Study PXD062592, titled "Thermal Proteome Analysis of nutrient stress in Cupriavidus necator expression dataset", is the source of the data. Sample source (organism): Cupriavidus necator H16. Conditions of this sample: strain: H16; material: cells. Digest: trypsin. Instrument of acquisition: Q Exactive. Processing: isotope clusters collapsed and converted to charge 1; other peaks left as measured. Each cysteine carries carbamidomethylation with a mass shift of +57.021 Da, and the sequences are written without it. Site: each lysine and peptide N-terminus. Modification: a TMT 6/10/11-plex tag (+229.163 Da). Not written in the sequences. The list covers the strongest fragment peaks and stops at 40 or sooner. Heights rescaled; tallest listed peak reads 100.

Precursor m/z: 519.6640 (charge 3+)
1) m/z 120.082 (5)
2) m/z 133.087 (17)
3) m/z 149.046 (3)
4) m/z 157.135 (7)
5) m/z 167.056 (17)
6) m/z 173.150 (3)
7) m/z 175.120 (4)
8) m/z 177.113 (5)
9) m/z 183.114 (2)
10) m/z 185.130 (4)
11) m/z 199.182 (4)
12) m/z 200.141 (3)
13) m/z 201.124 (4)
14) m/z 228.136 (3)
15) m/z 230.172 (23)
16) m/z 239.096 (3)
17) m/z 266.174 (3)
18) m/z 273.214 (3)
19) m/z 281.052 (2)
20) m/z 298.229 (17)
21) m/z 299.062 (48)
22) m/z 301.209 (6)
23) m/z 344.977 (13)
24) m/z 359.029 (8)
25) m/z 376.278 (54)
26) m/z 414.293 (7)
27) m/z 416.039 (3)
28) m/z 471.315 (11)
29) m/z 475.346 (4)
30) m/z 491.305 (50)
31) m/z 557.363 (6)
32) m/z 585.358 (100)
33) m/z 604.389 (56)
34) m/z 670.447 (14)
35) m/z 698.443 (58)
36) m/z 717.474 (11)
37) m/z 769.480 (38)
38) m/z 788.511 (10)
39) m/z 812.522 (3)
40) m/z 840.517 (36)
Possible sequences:
1. ALGNLAAILDK (0.99)
Modified residues: only the fixed ones | Formula: C65[13C]8H127N15[15N]2O19 | Mass error: -0.1 ppm | Bond coverage: 10 of 10 | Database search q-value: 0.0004 | Residues the ladder does not order: none
Peak identities:
  157.135 internal-LA-CO
  185.130 internal-LA
  200.141 internal-NL-CO
  228.136 internal-NL
  230.172 whole tag
  273.214 a1
  301.209 b1
  376.278 y1
  414.293 b2
  471.315 b3
  491.305 y2
  557.363 a4
  585.358 b4
  604.389 y3
  670.447 a5
  698.443 b5
  717.474 y4
  769.480 b6
  788.511 y5
  812.522 a7
  840.517 b7